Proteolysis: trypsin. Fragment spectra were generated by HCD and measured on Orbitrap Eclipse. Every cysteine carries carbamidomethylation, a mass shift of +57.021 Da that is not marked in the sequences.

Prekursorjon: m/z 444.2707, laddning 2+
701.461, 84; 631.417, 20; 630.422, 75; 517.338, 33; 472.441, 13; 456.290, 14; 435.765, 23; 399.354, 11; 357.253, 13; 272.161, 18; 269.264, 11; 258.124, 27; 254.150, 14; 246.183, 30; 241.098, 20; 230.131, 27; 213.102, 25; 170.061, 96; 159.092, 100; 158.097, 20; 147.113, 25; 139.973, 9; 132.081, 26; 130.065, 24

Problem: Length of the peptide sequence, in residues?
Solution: Length: 8 residues.

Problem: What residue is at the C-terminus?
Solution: K, that is, lysine.

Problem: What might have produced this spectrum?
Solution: WALTGIVK
Est. probability: 99%

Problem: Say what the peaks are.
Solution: 159.092 (imm. W) | 701.461 (y7) | 630.422 (y6) | 517.338 (y5) | 246.183 (y2) | 258.124 (b2) | 230.131 (a2) | 147.113 (y1) | 435.765 (precursor-NH3(2+)) | 272.161 (int. LTG) | 254.150 (int. LTG-H2O)